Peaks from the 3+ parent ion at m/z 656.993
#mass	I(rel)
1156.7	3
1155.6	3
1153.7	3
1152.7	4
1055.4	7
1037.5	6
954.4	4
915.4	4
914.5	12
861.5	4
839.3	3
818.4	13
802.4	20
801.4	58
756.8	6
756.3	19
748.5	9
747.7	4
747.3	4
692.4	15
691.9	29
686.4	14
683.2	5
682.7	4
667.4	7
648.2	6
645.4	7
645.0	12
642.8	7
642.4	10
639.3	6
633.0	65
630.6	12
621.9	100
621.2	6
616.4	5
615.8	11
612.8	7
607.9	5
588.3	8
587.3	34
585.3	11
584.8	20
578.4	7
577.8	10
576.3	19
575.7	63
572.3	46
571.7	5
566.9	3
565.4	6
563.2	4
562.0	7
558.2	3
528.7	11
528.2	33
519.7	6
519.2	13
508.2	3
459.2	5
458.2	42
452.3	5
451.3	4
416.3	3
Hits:
#1 (tmtpro)-SFQDGDTIDVEPWR	firm
PTMs: a TMTpro tag on the N-terminus
Formula: C81[13C]7H130N20[15N]2O29
Theoretical neutral mass: 1967.9550 Da
Matched intensity: 47%
Cleavages seen: 8 of 13
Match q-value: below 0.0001
From protein: Succinate dehydrogenase iron-sulfur protein (KY5_7432, A0A291QKU8)
Assigned peaks:
458.2  y3
459.2  y3 iso1
508.2  y8²⁺
519.2  b7-H2O²⁺
528.2  b7²⁺
575.7  b8-H2O²⁺
584.8  b8²⁺
587.3  y4
588.3  y4 iso1
639.3  a3
642.4  b9²⁺
667.4  b3
686.4  y5
691.9  b10²⁺
756.3  b11²⁺
801.4  y6
802.4  y6 iso1
839.3  b5
914.5  y7
915.4  y7 iso1
954.4  b6
1037.5  b7-H2O
1055.4  b7

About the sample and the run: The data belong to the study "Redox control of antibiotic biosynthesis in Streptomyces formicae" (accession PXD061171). Sample source (organism): Streptomyces formicae. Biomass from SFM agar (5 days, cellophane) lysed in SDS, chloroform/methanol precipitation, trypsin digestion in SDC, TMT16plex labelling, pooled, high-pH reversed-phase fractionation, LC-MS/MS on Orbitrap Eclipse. Sample conditions: material: whole-cell biomass; medium: SFM agar; time: 5 days growth. The protease used was trypsin. MS2 spectra: CID, acquired on Orbitrap Eclipse. Fragments were measured at unit resolution, so match them within 0.5 m/z.